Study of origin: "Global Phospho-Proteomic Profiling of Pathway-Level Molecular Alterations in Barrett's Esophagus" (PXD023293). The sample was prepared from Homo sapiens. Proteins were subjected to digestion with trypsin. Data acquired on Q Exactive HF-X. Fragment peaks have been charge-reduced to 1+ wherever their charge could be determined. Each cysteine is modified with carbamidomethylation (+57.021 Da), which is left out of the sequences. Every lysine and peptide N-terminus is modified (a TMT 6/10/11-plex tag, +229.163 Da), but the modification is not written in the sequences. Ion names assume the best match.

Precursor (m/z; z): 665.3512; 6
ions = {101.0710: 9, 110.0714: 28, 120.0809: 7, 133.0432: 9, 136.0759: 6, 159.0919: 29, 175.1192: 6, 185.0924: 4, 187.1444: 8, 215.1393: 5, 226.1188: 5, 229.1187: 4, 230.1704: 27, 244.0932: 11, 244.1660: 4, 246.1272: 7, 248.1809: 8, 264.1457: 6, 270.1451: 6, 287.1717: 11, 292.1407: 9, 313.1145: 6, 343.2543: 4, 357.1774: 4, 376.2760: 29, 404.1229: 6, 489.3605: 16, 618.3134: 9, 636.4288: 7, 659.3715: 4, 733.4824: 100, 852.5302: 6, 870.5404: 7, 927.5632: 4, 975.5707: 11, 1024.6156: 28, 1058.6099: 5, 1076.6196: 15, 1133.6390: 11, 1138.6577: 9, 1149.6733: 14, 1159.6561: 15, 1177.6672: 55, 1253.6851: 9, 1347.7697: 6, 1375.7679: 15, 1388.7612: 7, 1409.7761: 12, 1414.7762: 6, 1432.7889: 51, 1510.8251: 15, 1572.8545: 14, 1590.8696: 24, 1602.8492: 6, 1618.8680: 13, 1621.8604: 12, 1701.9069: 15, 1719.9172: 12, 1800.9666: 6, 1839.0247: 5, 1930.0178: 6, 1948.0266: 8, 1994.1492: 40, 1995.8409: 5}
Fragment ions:
ion	m/z
y1 +K	376.2760
y2 +I	489.3605
y3 +F	636.4288
y4 +P	733.4824
y5 +H	870.5404
y6 +G	927.5632
y7 +P	1024.6156
y8 +N	1138.6577
y9 +D	1253.6851
y11 +GV	1409.7761
y12 +T	1510.8251
b1 +L	343.2543
b3 +CD	618.3134
b4 +K	975.5707
b5 +T	1076.6196
b6 +T	1177.6672
b8 +PT	1375.7679
b9 +G	1432.7889
b10 +W	1618.8680
b11 +T	1719.9172
b13 +LD	1948.0266
y13-17	1621.8604
b5-18	1058.6099
b6-18	1159.6561
b9-18	1414.7762
b11-18	1701.9069
b13-18	1930.0178
a6	1149.6733
a8	1347.7697
a10	1590.8696
internal-TL-28	187.1444
internal-TL	215.1393
internal-LD	229.1187
internal-DQ	244.0932
internal-PGH	292.1407
internal-LDQ	357.1774
internal-DQC	404.1229
immonium Q	101.0710
immonium H	110.0714
immonium F	120.0809
immonium C(cam)	133.0432
immonium W	159.0919
tag ion	230.1704
Potential peptides: {"LCDKTTPTGWTLDQCIQTGVDNPGHPFIK": "99%"}
Molecular formula: C168[13C]12H283N42[15N]3O52S2; Monoisotopic mass: 3986.0639 Da; Error: -0.1 ppm; Explained intensity: 80%; Cleavages seen: 21 of 28; Protein: Creatine kinase U-type, mitochondrial (CKMT1A, P12532); Residues: 75-103; Residues the ladder does not order: C2-D3, P7-T8, L12-D13, Q14-Q17, G19-V20